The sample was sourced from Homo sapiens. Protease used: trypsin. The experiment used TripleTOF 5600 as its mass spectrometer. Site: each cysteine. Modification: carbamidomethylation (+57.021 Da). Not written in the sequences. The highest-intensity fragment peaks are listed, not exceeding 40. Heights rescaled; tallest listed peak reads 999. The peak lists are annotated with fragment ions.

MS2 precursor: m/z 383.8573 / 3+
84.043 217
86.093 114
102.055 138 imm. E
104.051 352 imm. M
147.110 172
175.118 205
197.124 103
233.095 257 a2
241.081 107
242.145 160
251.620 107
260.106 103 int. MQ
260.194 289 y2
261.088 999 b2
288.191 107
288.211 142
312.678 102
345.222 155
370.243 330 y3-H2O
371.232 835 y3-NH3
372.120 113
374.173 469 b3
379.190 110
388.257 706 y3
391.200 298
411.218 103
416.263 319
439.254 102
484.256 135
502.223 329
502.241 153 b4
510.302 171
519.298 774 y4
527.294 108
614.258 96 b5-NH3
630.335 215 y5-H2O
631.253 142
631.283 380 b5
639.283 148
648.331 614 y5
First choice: MELQEMQLK
Certainty: about even, 50%
Competing matches: MEIQEMQLK (about even, 50%)
Observed mass: 1148.550 Da